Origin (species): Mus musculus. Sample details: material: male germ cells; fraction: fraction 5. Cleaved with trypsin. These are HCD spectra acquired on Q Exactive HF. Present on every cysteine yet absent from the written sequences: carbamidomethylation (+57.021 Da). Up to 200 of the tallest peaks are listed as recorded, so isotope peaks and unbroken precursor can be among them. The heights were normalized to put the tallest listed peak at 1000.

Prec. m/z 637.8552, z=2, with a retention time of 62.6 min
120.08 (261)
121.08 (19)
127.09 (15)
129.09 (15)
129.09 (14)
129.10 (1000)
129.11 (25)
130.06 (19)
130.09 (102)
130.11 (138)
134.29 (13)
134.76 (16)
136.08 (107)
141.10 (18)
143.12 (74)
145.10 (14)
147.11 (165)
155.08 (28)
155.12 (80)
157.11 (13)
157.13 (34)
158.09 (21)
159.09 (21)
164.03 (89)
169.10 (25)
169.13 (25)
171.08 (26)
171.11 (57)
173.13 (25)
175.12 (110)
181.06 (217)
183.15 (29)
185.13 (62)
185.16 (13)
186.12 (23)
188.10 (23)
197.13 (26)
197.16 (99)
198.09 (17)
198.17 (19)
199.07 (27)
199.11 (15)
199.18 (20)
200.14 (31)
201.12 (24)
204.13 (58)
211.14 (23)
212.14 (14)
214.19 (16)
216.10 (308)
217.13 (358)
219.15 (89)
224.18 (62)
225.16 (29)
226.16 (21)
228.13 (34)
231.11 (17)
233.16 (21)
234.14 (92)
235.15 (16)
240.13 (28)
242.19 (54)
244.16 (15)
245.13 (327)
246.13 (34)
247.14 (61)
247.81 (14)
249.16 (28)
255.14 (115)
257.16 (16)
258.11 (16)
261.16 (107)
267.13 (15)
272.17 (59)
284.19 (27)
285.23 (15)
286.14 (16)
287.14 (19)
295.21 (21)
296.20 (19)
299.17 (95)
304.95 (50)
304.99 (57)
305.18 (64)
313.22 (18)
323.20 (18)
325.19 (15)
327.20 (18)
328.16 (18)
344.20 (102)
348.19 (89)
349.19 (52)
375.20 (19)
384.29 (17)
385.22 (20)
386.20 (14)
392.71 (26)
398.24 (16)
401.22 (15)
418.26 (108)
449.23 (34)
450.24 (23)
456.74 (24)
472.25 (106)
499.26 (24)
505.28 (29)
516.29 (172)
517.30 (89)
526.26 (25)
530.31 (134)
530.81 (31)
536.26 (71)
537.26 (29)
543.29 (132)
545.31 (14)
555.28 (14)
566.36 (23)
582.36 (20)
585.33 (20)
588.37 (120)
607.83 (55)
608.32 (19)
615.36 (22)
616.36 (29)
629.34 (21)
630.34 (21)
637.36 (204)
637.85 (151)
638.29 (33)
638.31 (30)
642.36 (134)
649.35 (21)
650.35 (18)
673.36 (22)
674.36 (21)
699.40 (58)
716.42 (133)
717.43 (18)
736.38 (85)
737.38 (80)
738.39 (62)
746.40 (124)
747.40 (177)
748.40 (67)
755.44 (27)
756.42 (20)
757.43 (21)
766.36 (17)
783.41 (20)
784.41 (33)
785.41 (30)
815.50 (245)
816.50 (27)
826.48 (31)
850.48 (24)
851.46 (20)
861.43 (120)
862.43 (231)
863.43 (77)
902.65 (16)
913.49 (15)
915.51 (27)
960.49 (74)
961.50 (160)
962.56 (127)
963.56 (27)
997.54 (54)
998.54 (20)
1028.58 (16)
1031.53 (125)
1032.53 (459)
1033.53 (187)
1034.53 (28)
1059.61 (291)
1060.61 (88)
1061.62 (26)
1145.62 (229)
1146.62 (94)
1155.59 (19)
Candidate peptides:
1. SQPFVQAVLASK [very high]
PTMs: none | Chemical formula: C58H95N15O17 | Theoretical neutral mass: 1273.7030 Da | Mass error: -5.6 ppm | Matched intensity: 36% | Bond coverage: 9 of 11 | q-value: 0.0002 | From protein: FIGNL1-interacting regulator of recombination and mitosis (Firrm, Q3TQQ9) | Residues: 376-387 | Measured neutral mass: 1273.696 Da | Residues the ladder does not order: S1-Q2, A7-V8
Assignments: [(147.11, "y1"), (234.14, "y2"), (305.18, "y3"), (418.26, "y4"), (588.37, "y6"), (716.42, "y7"), (815.50, "y8"), (962.56, "y9"), (1059.61, "y10"), (530.31, "y10²⁺"), (216.10, "b2"), (129.10, "y1-H2O"), (130.09, "y1-NH3"), (699.40, "y7-NH3"), (585.33, "y11-H2O²⁺"), (198.09, "b2-H2O"), (199.07, "b2-NH3"), (188.10, "a2"), (629.34, "prec-NH3²⁺"), (637.85, "prec²⁺"), (284.19, "internal AVL"), (299.17, "internal VQA"), (344.20, "internal PFV"), (375.20, "internal FVQ"), (398.24, "internal VQAV"), (472.25, "internal QPFV"), (543.29, "internal PFVQA"), (642.36, "internal PFVQAV"), (120.08, "imm. F"), (121.08, "imm. F isotope"), (530.81, "y10²⁺ isotope"), (717.43, "y7 isotope"), (816.50, "y8 isotope"), (963.56, "y9 isotope"), (1060.61, "y10 isotope")]
Probably co-isolated: KQELFHQFISLSTSGGK, 3+, precursor 636.34. Ions: y2 204.13, b2 257.16, y3 261.16, y4 348.19, b3 386.20, y5 449.23, y6 536.26, y7 649.35, y8 736.38, b6 783.41